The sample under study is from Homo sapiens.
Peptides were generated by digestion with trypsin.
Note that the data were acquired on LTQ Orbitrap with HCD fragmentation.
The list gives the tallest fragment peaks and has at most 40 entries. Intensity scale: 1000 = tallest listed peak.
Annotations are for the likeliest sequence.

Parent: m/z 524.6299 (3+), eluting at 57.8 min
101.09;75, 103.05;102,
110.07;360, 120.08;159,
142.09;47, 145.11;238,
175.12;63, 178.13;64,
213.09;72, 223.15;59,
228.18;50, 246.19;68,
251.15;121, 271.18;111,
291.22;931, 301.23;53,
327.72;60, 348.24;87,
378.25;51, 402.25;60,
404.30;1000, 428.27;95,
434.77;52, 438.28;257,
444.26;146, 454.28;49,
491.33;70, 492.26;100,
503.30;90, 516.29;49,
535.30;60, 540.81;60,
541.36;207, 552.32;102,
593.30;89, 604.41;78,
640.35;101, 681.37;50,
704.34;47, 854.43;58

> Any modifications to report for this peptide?
Yes (an iTRAQ 4-plex tag on the N-terminus, oxidation on M3 and an iTRAQ 4-plex tag on K11).

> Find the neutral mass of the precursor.
Mass (neutral) 1570.868 Da, computed as (m/z − 1.00728) × 3.

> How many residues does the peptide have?
The peptide is 11 residues long.

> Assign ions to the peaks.
291.22 (y1); 404.30 (y2); 541.36 (y3); 271.18 (y3++); 327.72 (y4++); 434.77 (y6++); 540.81 (y8++); 492.26 (b3); 704.34 (b5); 640.35 (b5-CH4SO); 854.43 (b7-CH4SO); 503.30 (prec-CH4SO+++); 213.09 (internal PD); 223.15 (internal LH-CO); 251.15 (internal LH); 110.07 (imm(H)); 145.11 (whole tag)

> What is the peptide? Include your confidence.
(+144.10)-ISM(+15.99)PDVDLHLK(+144.10)
Reliability: 99%

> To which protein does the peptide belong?
Neuroblast differentiation-associated protein AHNAK (AHNAK, Q09666), residues 818 to 828.

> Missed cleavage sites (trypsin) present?
No.